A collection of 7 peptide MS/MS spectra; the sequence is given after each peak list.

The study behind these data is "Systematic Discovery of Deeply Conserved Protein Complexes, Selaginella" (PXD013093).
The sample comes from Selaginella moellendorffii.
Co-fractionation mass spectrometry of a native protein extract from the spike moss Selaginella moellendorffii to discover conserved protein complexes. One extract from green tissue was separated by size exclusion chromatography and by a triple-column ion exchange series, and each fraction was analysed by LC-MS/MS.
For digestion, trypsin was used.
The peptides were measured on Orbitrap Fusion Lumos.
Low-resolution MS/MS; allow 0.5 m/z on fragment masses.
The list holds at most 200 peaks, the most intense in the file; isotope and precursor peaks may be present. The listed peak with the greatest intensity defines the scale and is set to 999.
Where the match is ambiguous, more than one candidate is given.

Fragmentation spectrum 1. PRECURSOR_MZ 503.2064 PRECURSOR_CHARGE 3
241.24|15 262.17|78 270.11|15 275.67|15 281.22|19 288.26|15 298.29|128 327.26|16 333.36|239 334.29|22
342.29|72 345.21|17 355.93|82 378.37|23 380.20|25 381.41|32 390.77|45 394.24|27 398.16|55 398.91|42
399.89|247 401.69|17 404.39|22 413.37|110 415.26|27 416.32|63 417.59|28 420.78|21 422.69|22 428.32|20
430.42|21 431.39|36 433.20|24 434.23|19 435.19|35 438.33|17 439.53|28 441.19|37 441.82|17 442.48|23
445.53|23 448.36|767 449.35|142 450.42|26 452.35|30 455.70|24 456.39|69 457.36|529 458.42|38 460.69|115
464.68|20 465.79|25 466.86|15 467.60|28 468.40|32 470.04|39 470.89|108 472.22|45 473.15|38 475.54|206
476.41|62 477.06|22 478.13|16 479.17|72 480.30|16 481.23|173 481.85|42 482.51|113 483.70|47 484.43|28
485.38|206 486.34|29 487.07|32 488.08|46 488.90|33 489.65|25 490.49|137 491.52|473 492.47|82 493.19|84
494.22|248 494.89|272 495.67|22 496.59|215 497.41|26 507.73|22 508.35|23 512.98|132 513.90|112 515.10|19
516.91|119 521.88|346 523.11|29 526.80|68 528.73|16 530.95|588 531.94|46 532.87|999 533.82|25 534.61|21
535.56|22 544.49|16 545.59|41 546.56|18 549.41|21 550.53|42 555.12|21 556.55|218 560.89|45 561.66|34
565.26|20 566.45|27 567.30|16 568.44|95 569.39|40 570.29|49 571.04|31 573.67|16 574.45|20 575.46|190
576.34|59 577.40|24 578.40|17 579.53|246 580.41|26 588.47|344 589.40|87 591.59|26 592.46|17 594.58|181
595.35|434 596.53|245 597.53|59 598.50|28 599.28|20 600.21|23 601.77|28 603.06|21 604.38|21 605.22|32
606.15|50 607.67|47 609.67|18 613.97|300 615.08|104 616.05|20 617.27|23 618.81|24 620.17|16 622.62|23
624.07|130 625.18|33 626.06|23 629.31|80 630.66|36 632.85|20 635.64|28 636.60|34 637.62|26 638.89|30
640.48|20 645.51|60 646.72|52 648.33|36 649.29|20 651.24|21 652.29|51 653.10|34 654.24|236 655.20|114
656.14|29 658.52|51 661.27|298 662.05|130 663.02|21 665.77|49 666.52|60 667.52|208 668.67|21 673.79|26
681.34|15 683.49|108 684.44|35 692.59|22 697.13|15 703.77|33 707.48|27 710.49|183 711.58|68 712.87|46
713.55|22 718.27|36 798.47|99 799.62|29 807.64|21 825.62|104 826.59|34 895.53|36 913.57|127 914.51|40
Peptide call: GHGGATSDDDFDASR
Estimated probability: 99%
PTMs: none; Precursor error: +0.2 ppm; Protein match: AB hydrolase-1 domain-containing protein (SELMODRAFT_149517, D8RD57); Order not fixed by the main ion series: G1-T6
Fragment annotation:
ion	m/z
y4	448.36
b11++	530.95
b10++	457.36
y5	595.35
b11-H2O++	521.88
b12++	588.47
b9++	399.89
b12-H2O++	579.53
y3	333.36
b14++	667.52
y6	710.49
b6	481.23
y4 isotope	449.35
b13++	624.07
y5++	298.29
b10	913.57
y7++	413.37
b8	683.49
y8++	470.89
y7	825.62
b9	798.47
b7	568.44
y6++	355.93
y6 isotope	711.58
b10 isotope	914.51
b7 isotope	569.39
b8 isotope	684.44
y7 isotope	826.59
b9 isotope	799.62

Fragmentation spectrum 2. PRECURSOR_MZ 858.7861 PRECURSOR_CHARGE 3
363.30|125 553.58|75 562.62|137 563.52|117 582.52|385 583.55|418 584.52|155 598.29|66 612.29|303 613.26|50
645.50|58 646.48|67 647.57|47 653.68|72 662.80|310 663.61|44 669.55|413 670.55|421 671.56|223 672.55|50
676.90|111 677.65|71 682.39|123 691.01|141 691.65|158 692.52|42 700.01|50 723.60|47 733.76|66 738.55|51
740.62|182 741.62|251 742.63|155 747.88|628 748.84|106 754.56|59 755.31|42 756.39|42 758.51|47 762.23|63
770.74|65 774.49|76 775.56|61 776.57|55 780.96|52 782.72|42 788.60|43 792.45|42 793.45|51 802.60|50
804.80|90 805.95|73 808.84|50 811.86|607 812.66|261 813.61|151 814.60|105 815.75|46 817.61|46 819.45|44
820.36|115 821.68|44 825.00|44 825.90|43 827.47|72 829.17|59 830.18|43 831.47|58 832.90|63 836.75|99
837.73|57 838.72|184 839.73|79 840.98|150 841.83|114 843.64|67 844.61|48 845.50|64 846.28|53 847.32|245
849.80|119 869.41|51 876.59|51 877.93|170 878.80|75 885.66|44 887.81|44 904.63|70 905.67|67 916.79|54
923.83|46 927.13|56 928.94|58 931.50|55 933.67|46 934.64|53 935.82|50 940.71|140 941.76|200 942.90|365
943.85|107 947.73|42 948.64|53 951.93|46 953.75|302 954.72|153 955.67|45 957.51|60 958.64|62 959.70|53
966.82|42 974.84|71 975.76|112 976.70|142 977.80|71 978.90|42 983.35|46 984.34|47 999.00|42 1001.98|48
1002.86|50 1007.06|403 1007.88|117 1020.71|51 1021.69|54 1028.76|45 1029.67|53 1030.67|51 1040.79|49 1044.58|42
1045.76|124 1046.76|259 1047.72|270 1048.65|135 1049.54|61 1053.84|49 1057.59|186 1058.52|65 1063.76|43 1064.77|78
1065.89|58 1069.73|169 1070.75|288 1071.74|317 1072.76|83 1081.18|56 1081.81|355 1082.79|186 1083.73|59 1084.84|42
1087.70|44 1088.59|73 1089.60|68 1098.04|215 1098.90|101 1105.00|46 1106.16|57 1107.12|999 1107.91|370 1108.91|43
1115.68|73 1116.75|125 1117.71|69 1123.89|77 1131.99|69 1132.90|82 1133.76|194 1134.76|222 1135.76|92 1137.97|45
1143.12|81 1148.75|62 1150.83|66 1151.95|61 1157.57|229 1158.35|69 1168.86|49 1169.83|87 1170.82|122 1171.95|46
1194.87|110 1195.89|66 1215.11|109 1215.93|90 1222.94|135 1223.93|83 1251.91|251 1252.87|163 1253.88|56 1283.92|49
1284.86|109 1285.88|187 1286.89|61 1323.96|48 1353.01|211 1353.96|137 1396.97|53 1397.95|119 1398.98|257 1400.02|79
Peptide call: KSHAEGLLSSLVTGLQDFQTVTDK
Estimated probability: 99%
PTMs: none; Precursor error: +1.1 ppm; Protein match: peptidylprolyl isomerase (SELMODRAFT_413851, D8RQF0); Order not fixed by the main ion series: K1-E5, G6-L7, S9-L11, Q19-V21, D23-K24
Fragment annotation:
ion	m/z
b15++	747.88
b16++	811.86
b18++	942.90
y9	1081.81
b13++	662.80
b12++	612.29
y8	953.75
y11	1251.91
b22++	1157.57
y12	1353.01
y9 isotope	1082.79
y7	838.72
y11 isotope	1252.87
y6	691.65
y8 isotope	954.72
b14++	691.01
y12 isotope	1353.96
b11++	562.62
b12	1222.94
y3	363.30
y10	1194.87
b23++ or y23-H2O++	1215.11
b8	836.75
y7 isotope	839.73
b11	1123.89
b5	553.58
y10 isotope	1195.89
b8 isotope	837.73
b13	1323.96
b7	723.60
y6 isotope	692.52

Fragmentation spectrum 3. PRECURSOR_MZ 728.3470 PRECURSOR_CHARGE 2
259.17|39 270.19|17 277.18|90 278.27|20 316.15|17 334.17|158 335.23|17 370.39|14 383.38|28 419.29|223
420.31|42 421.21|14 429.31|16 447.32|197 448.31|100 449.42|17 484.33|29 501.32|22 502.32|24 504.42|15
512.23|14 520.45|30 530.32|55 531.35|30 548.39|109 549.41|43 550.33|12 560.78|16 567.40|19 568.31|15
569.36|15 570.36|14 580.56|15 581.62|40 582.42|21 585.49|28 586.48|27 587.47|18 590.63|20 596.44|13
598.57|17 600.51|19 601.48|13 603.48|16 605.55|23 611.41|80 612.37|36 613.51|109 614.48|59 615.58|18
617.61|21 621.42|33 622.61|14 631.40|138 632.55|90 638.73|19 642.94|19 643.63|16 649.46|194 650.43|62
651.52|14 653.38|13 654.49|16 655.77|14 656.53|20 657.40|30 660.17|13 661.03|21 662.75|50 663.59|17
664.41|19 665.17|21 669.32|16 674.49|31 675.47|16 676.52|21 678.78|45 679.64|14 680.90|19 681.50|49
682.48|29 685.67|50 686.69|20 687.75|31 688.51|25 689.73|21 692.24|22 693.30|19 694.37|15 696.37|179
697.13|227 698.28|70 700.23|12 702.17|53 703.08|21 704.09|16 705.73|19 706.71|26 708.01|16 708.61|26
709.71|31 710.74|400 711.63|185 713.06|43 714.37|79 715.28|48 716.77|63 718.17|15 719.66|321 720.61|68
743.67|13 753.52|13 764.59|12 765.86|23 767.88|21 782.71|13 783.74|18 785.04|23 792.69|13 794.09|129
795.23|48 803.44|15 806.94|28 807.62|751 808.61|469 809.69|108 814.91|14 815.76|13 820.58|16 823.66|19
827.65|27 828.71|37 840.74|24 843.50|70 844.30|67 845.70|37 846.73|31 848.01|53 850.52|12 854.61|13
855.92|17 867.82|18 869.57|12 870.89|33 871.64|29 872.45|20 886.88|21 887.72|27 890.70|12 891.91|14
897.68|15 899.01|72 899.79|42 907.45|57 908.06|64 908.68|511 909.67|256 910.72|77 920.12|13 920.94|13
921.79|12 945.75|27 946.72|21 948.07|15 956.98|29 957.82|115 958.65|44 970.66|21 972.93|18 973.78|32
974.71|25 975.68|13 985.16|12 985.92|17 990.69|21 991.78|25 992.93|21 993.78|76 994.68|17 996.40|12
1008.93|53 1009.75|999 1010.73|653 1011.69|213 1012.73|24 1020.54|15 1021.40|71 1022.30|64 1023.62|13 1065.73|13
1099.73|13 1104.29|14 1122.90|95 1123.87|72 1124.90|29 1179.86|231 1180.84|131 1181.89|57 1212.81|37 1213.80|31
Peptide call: M(ox)EGITTPVYGM(ox)PK
Estimated probability: 99%
PTMs: oxidation on M1 and oxidation on M11; Precursor error: +0.6 ppm; Protein match: indole-3-pyruvate monooxygenase (SELMODRAFT_116690, D8SH56); Order not fixed by the main ion series: M1-E2, Y9-M11, P12-K13
Fragment annotation:
ion	m/z
y9	1009.75
y7	807.62
y9 isotope	1010.73
y8	908.68
y7 isotope	808.61
y6	710.74
parent-H2O++	719.66
y8 isotope	909.67
y11	1179.86
a4	419.29
b4	447.32
b6	649.46
y6 isotope	711.63
b3	334.17
b6-H2O	631.40
y11 isotope	1180.84
b5	548.39
y10	1122.90
b2	277.18
y5	611.41
y10 isotope	1123.87
b6 isotope	650.43
b5-H2O	530.32
b5 isotope	549.41
b2-H2O	259.17
b8	845.70
b11	1212.81
y5 isotope	612.37
b11 isotope	1213.80
a5	520.45
b8-H2O	827.65
b9-H2O	990.69

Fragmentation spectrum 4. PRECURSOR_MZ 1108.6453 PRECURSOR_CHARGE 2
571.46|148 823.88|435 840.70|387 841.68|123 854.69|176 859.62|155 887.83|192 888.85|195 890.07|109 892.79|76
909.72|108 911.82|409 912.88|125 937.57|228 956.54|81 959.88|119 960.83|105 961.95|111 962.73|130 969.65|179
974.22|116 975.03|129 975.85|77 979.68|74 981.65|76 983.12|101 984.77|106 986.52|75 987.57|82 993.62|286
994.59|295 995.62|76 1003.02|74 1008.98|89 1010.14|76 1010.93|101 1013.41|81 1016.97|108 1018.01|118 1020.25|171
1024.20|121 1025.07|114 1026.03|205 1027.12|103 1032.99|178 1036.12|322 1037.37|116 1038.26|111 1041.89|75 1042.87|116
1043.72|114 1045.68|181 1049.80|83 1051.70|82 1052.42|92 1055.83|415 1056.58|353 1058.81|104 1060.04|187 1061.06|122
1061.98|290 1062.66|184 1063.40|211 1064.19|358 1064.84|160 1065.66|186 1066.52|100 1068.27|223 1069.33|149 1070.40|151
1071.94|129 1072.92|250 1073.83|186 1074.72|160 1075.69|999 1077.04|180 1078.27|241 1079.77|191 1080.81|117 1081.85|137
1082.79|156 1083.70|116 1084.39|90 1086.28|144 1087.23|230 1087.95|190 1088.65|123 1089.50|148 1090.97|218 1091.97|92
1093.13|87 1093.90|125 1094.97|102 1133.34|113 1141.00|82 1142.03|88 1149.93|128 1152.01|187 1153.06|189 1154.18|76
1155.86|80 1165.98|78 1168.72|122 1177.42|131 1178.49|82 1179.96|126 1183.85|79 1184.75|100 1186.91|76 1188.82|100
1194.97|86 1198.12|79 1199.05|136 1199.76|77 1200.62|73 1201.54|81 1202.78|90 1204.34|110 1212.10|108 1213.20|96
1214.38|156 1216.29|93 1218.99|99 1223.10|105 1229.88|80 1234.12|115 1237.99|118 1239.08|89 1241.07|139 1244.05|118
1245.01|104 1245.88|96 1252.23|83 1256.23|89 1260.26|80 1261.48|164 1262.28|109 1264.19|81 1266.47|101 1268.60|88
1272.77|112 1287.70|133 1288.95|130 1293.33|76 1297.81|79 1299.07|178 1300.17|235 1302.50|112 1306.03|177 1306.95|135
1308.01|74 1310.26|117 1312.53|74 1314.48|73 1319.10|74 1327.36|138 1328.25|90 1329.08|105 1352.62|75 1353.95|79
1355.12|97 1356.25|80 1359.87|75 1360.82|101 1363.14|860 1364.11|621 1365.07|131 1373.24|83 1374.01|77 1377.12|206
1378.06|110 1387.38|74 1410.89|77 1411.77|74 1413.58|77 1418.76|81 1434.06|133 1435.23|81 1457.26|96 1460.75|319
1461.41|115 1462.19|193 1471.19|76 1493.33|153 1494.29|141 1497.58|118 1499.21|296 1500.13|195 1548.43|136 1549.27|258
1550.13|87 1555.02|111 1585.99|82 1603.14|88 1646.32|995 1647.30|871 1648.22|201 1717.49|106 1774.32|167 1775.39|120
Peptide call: MVLVGAPDAPLQIAPITLLAGR
Estimated probability: 99%
PTMs: none; Precursor error: -0.1 ppm; Protein match: Enoyl reductase (ER) domain-containing protein (SELMODRAFT_426904, D8SXV9); Order not fixed by the main ion series: M1-V4, G5-A6, P10-L11, Q12-I13, P15-R22
Fragment annotation:
ion	m/z
y16	1646.32
y16 isotope	1647.30
y13	1363.14
y13 isotope	1364.11
y16++	823.88
y9	911.82
y8	840.70
y15	1549.27
b14	1377.12
y11	1153.06
b13	1306.03
b9	854.69
y18	1774.32
b11	1064.84
b6	571.46
b13 isotope	1306.95
y14	1434.06
y9 isotope	912.88
y8 isotope	841.68
y18 isotope	1775.39
b14 isotope	1378.06
y15 isotope	1550.13
y14 isotope	1435.23
y11 isotope	1154.18
b14-NH3	1359.87

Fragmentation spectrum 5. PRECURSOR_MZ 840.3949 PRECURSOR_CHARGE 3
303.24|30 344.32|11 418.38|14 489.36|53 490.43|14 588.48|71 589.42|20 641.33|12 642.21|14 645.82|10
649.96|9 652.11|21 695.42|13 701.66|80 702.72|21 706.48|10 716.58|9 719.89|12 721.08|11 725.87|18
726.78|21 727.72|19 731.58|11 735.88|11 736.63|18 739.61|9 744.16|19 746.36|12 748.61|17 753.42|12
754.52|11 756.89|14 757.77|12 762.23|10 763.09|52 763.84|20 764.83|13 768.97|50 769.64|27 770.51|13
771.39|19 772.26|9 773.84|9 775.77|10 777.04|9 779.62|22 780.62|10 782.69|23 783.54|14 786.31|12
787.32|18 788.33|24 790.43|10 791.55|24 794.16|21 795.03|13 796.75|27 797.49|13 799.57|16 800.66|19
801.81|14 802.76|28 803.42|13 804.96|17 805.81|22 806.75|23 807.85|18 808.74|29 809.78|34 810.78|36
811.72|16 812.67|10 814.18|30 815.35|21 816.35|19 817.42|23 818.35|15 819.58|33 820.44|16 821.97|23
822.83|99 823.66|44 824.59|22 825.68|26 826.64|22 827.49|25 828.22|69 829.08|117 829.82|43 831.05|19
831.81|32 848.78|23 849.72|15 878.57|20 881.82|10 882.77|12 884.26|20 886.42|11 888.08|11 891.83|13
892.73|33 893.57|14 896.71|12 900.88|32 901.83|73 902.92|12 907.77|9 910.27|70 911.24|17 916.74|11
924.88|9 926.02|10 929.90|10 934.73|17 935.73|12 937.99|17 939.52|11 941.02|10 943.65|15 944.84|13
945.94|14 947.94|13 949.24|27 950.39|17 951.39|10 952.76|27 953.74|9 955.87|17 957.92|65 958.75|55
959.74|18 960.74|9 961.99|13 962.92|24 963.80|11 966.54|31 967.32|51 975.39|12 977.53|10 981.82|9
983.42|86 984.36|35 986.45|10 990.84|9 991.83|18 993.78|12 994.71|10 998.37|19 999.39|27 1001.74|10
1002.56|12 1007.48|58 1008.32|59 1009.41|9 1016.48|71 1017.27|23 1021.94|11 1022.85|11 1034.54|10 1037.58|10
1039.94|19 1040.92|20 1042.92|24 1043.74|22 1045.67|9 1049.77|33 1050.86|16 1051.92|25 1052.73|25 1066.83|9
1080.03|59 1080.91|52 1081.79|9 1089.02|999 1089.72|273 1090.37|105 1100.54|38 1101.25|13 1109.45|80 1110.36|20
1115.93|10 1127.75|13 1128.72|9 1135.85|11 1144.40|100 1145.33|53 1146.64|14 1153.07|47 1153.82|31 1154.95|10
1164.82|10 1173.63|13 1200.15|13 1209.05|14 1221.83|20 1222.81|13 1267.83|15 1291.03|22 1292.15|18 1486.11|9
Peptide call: NTQPNPTFHNFGDSNFLVADQR
Estimated probability: 99%
PTMs: none; Precursor error: +0.1 ppm; Order not fixed by the main ion series: N1-N5, P6-T7, F8-D13, N15-F16, A19-D20, Q21-R22
Fragment annotation:
ion	m/z
y17++	983.42
b20++	1109.45
y6	701.66
y5	588.48
b16++	910.27
y4	489.36
y9	1049.77
b17++	966.54
y2	303.24
b14++	779.62
y6 isotope	702.72
y15++	884.26
y5 isotope	589.42
y9 isotope	1050.86
y4 isotope	490.43

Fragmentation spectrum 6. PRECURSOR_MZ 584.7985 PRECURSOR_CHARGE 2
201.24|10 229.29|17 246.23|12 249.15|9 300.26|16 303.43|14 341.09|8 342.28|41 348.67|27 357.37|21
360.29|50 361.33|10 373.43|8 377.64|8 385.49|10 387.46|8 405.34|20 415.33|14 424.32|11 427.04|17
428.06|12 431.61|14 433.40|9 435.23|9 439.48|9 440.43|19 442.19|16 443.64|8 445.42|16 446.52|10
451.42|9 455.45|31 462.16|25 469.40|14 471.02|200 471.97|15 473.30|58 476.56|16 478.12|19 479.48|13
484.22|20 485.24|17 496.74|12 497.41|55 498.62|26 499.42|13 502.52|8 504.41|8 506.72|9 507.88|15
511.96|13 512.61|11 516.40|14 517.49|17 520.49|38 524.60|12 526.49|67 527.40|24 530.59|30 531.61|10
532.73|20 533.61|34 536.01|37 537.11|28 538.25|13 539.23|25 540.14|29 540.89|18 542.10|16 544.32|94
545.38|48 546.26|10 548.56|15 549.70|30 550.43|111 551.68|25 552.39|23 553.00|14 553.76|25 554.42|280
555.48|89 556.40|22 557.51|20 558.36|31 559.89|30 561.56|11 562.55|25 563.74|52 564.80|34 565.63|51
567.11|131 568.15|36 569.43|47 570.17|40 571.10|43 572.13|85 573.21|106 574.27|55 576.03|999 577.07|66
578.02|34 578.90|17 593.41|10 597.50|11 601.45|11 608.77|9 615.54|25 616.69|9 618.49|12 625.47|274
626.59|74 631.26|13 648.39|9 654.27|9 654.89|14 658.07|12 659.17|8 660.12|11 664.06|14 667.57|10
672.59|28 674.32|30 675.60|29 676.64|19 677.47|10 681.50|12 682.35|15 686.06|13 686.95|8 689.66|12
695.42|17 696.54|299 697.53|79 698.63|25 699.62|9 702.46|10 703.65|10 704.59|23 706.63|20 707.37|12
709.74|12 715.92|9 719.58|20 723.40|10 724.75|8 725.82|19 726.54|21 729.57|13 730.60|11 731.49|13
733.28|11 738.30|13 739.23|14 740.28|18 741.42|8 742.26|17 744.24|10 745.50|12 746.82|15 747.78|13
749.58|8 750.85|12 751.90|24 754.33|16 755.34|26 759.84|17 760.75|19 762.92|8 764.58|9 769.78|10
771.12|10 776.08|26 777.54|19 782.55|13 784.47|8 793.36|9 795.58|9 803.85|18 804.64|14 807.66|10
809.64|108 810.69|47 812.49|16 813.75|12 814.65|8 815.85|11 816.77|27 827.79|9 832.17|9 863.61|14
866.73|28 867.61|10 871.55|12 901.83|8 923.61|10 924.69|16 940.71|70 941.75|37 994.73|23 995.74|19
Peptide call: EVMLAAGGHGAR
Estimated probability: 99%
PTMs: none; Precursor error: +0.5 ppm; Order not fixed by the main ion series: E1-V2, G8-A11
Fragment annotation:
ion	m/z
parent-H2O++	576.03
y8	696.54
y6	554.42
y7	625.47
y10++	471.02
y9	809.64
b5	544.32
y6 isotope	555.48
y8 isotope	697.53
y7 isotope	626.59
y10	940.71
b5-H2O	526.49
b4	473.30
y5	497.41
b3	360.29
y9 isotope	810.69
b3-H2O	342.28
y10 isotope	941.75
b4-H2O	455.45
b7	672.59
b6	615.54
b11	994.73
b11 isotope	995.74
b3 isotope	361.33
b6 isotope	616.69

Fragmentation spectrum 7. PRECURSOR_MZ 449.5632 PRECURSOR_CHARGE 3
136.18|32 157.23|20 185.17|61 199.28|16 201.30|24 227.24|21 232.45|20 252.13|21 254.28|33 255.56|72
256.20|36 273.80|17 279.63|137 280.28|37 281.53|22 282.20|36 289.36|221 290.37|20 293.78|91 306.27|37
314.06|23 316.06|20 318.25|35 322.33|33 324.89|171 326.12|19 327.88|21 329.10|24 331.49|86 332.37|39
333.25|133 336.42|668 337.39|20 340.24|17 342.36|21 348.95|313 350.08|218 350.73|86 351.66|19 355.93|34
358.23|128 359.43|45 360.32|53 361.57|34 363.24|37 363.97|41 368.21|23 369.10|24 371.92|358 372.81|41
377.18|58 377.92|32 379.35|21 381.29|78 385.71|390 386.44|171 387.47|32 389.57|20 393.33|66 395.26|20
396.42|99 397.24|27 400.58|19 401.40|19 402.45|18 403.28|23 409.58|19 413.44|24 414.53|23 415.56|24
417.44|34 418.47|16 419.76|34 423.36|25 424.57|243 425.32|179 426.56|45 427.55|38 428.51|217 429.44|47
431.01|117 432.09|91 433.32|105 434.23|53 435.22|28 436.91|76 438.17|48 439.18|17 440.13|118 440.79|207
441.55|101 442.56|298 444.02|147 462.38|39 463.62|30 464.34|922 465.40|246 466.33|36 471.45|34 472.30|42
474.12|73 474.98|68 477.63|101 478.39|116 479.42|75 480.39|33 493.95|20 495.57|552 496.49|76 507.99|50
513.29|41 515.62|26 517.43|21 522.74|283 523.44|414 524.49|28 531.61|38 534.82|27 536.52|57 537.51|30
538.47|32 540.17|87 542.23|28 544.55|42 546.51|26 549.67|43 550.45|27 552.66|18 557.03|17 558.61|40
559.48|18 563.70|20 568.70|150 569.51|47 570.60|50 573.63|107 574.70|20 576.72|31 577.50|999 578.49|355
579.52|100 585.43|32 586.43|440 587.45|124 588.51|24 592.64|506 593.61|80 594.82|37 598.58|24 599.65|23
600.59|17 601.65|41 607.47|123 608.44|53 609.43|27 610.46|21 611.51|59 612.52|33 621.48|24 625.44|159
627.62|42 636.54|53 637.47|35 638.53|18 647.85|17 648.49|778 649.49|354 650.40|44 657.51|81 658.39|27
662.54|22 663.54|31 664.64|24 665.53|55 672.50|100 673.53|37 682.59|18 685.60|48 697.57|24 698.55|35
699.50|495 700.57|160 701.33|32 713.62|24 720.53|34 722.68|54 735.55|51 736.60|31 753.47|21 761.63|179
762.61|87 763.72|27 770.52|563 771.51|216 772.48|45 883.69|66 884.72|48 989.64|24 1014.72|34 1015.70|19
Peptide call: YGHPMIAIMWK
Estimated probability: 99%
PTMs: none; Precursor error: +0.2 ppm; Order not fixed by the main ion series: G2-H3, P4-M5, W10-K11
Fragment annotation:
ion	m/z
y4	577.50
y3	464.34
y5	648.49
b7	770.52
y8++	495.57
y10++	592.64
b6	699.50
b5	586.43
b7++	385.71
y4 isotope	578.49
y5 isotope	649.49
b8++	442.56
y3 isotope	465.40
y4++	289.36
b7 isotope	771.51
y6	761.63
y5++	324.89
b6 isotope	700.57
parent-H2O+++	444.02
y2	333.25
b3	358.23
b5 isotope	587.45
b8-H2O++	433.32
b5++	293.78
y6 isotope	762.61
b8	883.69
b8 isotope	884.72
b9	1014.72
y8	989.64
b9 isotope	1015.70